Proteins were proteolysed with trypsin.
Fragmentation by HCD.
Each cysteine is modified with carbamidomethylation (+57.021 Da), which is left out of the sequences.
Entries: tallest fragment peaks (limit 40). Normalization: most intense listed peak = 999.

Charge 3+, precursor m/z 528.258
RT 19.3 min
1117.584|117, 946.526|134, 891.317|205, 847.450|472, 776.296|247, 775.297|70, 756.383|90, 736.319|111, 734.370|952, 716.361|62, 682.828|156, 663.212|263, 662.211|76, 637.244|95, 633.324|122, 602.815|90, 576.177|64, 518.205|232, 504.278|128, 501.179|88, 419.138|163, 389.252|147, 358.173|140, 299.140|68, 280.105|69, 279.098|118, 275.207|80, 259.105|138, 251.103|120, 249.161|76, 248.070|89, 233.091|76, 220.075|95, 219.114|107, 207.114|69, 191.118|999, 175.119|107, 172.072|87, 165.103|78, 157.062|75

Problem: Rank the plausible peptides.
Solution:
1) AFCSGNVITEDNKK [high]

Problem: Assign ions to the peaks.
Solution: 275.207: y2, 389.252: y3, 504.278: y4, 633.324: y5, 734.370: y6, 847.450: y7, 946.526: y8, 1117.584: y10, 602.815: y11²⁺, 682.828: y12²⁺, 219.114: b2, 637.244: b6, 736.319: b7, 716.361: y6-H2O, 191.118: a2, 172.072: int GN, 220.075: int CS-CO, 248.070: int CS, 259.105: int SGN, 358.173: int DNK, 419.138: int CSGN

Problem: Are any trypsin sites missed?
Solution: 1; cleavage was missed after K13.

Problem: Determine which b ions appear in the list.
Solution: b2, b6 and b7.

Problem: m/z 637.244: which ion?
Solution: m/z 637.244 corresponds to b6, i.e. the first 6 residues (AFCSGN), charge 1+.